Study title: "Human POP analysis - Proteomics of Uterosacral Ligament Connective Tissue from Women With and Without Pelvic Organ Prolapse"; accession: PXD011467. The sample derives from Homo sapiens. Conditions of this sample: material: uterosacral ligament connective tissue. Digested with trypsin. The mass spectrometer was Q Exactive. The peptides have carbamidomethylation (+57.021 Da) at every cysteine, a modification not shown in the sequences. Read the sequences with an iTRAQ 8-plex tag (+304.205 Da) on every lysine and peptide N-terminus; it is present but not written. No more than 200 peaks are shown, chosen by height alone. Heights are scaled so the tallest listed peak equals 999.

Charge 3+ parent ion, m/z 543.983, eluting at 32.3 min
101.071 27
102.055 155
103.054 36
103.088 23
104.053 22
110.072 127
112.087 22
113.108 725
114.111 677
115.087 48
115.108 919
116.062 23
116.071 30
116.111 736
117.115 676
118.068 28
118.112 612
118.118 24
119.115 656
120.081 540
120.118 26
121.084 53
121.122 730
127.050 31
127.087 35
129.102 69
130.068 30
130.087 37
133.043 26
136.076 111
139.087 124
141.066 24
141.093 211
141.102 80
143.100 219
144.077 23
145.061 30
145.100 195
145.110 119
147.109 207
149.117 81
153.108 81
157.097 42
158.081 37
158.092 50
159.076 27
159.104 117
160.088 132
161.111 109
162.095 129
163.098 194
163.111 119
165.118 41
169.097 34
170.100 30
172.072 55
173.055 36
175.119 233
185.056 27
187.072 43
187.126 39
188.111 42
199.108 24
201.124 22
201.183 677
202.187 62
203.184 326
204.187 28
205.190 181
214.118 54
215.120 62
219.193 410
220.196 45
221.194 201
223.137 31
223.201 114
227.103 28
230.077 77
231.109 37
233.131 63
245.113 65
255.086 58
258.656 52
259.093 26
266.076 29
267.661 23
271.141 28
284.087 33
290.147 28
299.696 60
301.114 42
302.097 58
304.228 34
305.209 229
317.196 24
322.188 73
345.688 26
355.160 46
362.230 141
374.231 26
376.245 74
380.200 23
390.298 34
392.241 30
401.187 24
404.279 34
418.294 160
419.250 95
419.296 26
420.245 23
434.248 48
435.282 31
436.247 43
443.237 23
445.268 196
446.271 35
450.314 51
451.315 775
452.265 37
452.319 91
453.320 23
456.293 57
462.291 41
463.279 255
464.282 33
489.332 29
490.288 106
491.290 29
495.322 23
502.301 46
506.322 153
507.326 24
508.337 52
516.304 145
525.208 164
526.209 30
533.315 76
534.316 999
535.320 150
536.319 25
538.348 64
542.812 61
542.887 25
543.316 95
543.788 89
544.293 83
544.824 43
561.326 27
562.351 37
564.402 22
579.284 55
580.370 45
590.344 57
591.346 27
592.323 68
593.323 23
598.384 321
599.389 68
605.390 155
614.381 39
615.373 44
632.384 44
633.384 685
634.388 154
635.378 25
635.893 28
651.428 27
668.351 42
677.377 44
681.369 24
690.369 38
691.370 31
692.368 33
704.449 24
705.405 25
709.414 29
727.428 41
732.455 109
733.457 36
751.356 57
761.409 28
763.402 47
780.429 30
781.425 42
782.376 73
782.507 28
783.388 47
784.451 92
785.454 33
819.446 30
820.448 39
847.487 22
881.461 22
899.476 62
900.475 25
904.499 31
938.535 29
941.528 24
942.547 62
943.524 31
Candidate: GTAVVNGEFK (almost certain, 99%)
Modified residues: only the fixed ones; Explained intensity: 51%; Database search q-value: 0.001; Source protein: Thioredoxin-dependent peroxide reductase, mitochondrial (PRDX3, P30048); Position in protein: 74-83; Taxon: Homo sapiens; Measured neutral mass: 1628.927 Da
What each peak is: y1 +K at 451.315; y2 +F at 598.384; y2 2+ at 299.696; y3 +E at 727.428; y4 +G at 784.451; b1 +G at 362.230; b2 +T at 463.279; b3 +A at 534.316; b4 +V at 633.384; b5 +V at 732.455; y2-H2O at 580.370; y3-H2O at 709.414; y5-NH3 at 881.461; b2-H2O at 445.268; b3-H2O at 516.304; b4-H2O at 615.373; a2 at 435.282; a3 at 506.322; a4 at 605.390; int VNG at 271.141; int NGE at 301.114; immonium E at 102.055; whole tag at 305.209; reporter ion at 113.108; reporter ion at 114.111; reporter ion at 115.108; reporter ion at 116.111; reporter ion at 117.115; reporter ion at 118.112; reporter ion at 118.118; reporter ion at 119.115; reporter ion at 120.118; reporter ion at 121.122; b2-H2O isotope at 446.271; y1 isotope at 452.319; y1 2nd isotope at 453.320; b2 isotope at 464.282; a3 isotope at 507.326; b3 isotope at 535.320; b3 2nd isotope at 536.319; y2 isotope at 599.389; b4 isotope at 634.388; b5 isotope at 733.457; y4 isotope at 785.454